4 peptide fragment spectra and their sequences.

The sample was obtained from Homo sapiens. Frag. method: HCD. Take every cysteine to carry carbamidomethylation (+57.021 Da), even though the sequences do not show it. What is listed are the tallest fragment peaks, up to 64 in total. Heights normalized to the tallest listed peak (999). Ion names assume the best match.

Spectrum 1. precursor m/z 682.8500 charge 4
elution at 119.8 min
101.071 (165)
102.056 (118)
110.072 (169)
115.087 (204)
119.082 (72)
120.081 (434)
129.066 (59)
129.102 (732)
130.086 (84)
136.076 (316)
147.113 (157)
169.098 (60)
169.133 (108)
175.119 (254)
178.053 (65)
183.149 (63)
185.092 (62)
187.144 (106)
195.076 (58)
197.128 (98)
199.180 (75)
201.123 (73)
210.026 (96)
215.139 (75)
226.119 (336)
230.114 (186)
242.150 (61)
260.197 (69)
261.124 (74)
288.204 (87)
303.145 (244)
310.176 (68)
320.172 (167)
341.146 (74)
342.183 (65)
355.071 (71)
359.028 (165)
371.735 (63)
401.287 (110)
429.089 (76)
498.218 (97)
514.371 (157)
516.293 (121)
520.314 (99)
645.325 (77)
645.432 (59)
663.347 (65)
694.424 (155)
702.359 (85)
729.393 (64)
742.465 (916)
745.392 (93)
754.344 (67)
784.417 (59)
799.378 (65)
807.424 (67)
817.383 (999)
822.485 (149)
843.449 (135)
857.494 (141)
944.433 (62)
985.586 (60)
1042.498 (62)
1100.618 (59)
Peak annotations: 175.12 = y1 +R; 288.20 = y2 +L; 401.29 = y3 +I; 514.37 = y4 +L; 742.47 = y6 +PM; 371.74 = y6(2+); 857.49 = y7 +D; 985.59 = y8 +K; 1100.62 = y9 +D; 843.45 = y14(2+); 320.17 = b2 +YR; 516.29 = b4 +PV; 702.36 = b6 +EG; 817.38 = b7 +D; 1042.50 = b9 +PQ; 663.35 = y11-H2O(2+); 784.42 = y13-NH3(2+); 303.15 = b2-NH3; 799.38 = b7-H2O; 169.13 = int(PV-CO); 197.13 = int(PV); 226.12 = int(PQ); 230.11 = int(QT); 242.15 = int(QL); 341.15 = int(DPQ); 342.18 = int(PML); 498.22 = int(PVEGD); 101.07 = Imm-Q; 102.06 = Imm-E; 136.08 = Imm-Y
Rank 1: YRPVEGDPQTQLQDDKDPMLILR selected as M+1 [probable, 90%]
Modified residues: none
Chemical formula: C118H191N33O39S
Neutral mass: 2727.371 Da (M+1 peak)
Order not fixed by the main ion series: Y1-R2, P3-V4, E5-G6, P8-Q9, T10-D14, P18-M19

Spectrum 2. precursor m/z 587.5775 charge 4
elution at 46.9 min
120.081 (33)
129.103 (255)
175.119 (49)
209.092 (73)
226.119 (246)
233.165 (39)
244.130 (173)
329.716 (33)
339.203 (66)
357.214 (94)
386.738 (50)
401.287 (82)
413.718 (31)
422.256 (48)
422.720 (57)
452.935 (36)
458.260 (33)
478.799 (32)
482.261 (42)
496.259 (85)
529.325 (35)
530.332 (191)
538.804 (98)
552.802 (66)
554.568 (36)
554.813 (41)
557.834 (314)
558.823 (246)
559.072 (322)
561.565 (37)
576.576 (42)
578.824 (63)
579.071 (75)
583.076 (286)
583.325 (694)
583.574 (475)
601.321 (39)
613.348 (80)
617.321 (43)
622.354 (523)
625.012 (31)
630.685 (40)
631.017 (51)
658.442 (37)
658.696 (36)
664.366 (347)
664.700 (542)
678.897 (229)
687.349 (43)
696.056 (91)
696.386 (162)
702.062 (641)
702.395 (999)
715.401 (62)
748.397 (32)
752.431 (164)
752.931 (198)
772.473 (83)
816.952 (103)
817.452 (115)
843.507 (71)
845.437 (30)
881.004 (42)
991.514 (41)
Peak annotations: 175.12 = y1 +R; 401.29 = y3 +IL; 530.33 = y4 +E; 329.72 = y5(2+) +K; 772.47 = y6 +N; 386.74 = y6(2+); 843.51 = y7 +A; 422.26 = y7(2+); 478.80 = y8(2+) +L; 529.33 = y9(2+) +T; 557.83 = y10(2+) +G; 622.35 = y11(2+) +E; 678.90 = y12(2+) +I; 452.94 = y12(3+); 752.43 = y13(2+) +F; 816.95 = y14(2+) +E; 881.00 = y15(2+) +K; 630.69 = y16(3+) +E; 664.37 = y17(3+) +T; 702.06 = y18(3+) +L; 558.82 = y19(4+) +K; 244.13 = b2 +DK; 357.21 = b3 +L; 458.26 = b4 +T; 715.40 = b6 +EK; 422.72 = b7(2+) +E; 991.51 = b8 +F; 496.26 = b8(2+); 552.80 = b9(2+) +I; 617.32 = b10(2+) +E; 845.44 = b15(2+); 613.35 = y11-H2O(2+); 226.12 = b2-H2O; 339.20 = b3-H2O; 413.72 = b7-H2O(2+); 687.35 = b12-H2O(2+); 583.08 = prec-H2O(4+); 583.33 = prec-NH3(4+); 120.08 = Imm-F; 559.07 = y19(4+) M+1; 583.57 = prec-NH3(4+) M+1; 631.02 = y16(3+) M+1; 664.70 = y17(3+) M+1; 702.40 = y18(3+) M+1; 752.93 = y13(2+) M+1; 817.45 = y14(2+) M+1
Rank 1: DKLTEKEFIEGTLANKEILR [confident, 99%]
Modified residues: none
Chemical formula: C104H175N27O34
Error: +0.6 ppm
Neutral mass: 2346.281 Da
Order not fixed by the main ion series: none

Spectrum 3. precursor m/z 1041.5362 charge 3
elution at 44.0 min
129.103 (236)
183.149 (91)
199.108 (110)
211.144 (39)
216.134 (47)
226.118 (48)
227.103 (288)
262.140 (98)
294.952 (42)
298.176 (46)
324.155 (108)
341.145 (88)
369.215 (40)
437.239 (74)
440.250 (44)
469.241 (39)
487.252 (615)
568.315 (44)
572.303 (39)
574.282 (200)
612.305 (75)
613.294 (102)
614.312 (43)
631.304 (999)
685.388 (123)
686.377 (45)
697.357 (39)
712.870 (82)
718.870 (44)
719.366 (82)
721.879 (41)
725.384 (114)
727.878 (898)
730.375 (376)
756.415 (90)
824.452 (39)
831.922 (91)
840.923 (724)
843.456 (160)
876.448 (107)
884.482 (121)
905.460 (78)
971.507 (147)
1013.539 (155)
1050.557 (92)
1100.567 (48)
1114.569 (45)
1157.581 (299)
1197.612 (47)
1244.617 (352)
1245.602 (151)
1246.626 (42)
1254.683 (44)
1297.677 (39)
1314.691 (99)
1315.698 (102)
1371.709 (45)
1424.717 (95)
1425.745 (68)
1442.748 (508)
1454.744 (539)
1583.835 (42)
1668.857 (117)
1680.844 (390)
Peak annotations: 262.14 = y2 +DK; 487.25 = y4 +PQ; 574.28 = y5 +S; 631.30 = y6 +G; 730.38 = y7 +V; 843.46 = y8 +L; 971.51 = y9 +Q; 1100.57 = y10 +E; 1157.58 = y11 +G; 1244.62 = y12 +S; 1454.74 = y14 +PL; 727.88 = y14(2+); 1680.84 = y16 +PE; 840.92 = y16(2+); 876.45 = y17(2+) +A; 572.30 = b6; 685.39 = b7 +L; 884.48 = b9 +AQ; 1013.54 = b10 +E; 1114.57 = b11 +T; 1314.69 = b13 +SL; 1371.71 = b14 +G; 1442.75 = b15 +A; 721.88 = b15(2+); 1668.86 = b17 +PE; 129.10 = y1-H2O; 469.24 = y4-H2O; 613.29 = y6-H2O; 718.87 = y14-H2O(2+); 719.37 = y14-NH3(2+); 831.92 = y16-H2O(2+); 199.11 = b4-NH3(2+); 1297.68 = b13-NH3; 712.87 = b15-H2O(2+); 183.15 = int(PL-CO); 211.14 = int(PL); 216.13 = int(SK); 226.12 = int(PQ); 227.10 = int(PE); 298.18 = int(PLS); 324.16 = int(PEP); 341.15 = int(PQD); 369.22 = int(PSAL); 437.24 = int(PEPL); 440.25 = int(PSALA); 1315.70 = b13 M+1
Rank 1: TSKPSALAQETSLGAPEPLSGEQLVGSPQDK [confident, 99%]
Modified residues: none
Chemical formula: C133H220N36O50
Error: +2.8 ppm
Neutral mass: 3121.587 Da
Order not fixed by the main ion series: T1-A6, A8-Q9, S12-L13, P16-E17, P18-L19, P28-Q29, D30-K31

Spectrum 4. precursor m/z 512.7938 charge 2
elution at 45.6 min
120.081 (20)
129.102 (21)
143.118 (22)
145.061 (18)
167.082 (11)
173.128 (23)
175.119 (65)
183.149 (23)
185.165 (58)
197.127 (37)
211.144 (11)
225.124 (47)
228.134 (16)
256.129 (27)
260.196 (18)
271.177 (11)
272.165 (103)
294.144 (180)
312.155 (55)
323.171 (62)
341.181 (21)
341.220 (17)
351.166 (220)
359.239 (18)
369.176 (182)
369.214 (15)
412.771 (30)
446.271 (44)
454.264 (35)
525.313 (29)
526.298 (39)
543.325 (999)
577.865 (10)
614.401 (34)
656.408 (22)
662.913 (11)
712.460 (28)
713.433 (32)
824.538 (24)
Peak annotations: 175.12 = y1 +R; 359.24 = y3 +AL; 446.27 = y4 +S; 543.33 = y5 +P; 272.17 = y5(2+); 656.41 = y6 +L; 713.43 = y7 +G; 225.12 = b2 +[-17.0265]-QL; 312.16 = b3 +S; 369.18 = b4 +G; 271.18 = y2-NH3; 525.31 = y5-H2O; 526.30 = y5-NH3; 294.14 = b3-H2O; 351.17 = b4-H2O; 197.13 = a2; 341.18 = a4; 145.06 = int(SG); 183.15 = int(LP-CO); 211.14 = int(LP); 256.13 = int(PSA); 369.21 = int(LPSA)
Rank 1: [-17.0265]-QLSGLPSALR [confident, 99%]
Modified residues: cyclisation to pyroglutamate on the N-terminus
Chemical formula: C45H77N13O14
Error: +1.7 ppm
Neutral mass: 1023.573 Da
Order not fixed by the main ion series: Q1-L2, A8-L9